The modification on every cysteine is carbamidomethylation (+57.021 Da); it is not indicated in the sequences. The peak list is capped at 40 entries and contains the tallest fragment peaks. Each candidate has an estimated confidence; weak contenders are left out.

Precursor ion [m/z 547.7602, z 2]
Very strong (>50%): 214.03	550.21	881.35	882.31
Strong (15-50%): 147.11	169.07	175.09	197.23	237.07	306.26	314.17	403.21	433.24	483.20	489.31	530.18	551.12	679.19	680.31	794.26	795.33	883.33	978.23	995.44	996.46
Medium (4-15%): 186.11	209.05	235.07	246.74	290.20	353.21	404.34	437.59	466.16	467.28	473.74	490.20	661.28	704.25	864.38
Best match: VNSDEFIDR
Chance of being right: 0.99
Modifications: none | Calculated monoisotopic mass: 1093.5040 Da | Precursor error: +1.7 ppm | Explained intensity: 57% | Bond coverage: 8 of 8 | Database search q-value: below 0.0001 | Species: Filifactor alocis | Neutral mass: 1093.506 Da
Assignments:
175.09 → y1
290.20 → y2
403.21 → y3
550.21 → y4
679.19 → y5
794.26 → y6
881.35 → y7
995.44 → y8
214.03 → b2
661.28 → y5-H2O
186.11 → a2
551.12 → y4 isotope
795.33 → y6 isotope
882.31 → y7 isotope
996.46 → y8 isotope

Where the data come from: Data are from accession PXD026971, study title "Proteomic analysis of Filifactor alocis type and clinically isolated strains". The sample material stems from Filifactor alocis. Sample conditions: material: cells; medium: fastidious anaerobe agar; time: 3 days; extract: tryptic digest (PreOmics iST). The digest was prepared with trypsin. Acquisition details: instrument Orbitrap Fusion, fragmentation HCD. Fragment masses are of low resolution, good to about 0.5 m/z.